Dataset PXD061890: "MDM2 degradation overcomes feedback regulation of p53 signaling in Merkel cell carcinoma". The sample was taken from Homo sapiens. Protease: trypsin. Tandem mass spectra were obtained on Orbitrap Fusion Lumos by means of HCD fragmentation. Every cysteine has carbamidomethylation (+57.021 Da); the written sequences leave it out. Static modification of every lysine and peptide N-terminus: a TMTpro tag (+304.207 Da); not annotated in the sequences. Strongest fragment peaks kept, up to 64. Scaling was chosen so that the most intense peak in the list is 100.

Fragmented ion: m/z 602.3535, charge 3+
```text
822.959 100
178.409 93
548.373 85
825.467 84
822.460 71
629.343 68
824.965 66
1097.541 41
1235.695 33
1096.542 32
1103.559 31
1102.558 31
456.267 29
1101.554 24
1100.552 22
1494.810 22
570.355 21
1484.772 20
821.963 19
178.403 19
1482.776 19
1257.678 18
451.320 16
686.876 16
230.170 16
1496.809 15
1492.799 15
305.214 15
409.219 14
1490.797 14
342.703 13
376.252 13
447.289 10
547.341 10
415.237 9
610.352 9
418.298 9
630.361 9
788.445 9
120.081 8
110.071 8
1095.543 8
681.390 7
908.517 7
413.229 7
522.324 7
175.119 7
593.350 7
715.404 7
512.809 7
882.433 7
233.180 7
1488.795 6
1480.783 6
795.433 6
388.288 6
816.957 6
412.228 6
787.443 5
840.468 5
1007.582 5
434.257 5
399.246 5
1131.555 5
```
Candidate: AAYAGGLVLDPK plus a sodium ion in place of a proton (+21.982 Da), site not determined 40%
Measured neutral mass: 1804.039 Da
What each peak is: 548.373 -> y2, 1257.678 -> b10, 451.320 -> y1, 305.214 -> whole tag, 376.252 -> b1, 447.289 -> b2, 610.352 -> b3, 681.390 -> b4, 908.517 -> b7, 715.404 -> y11++, 795.433 -> b6, 1007.582 -> b8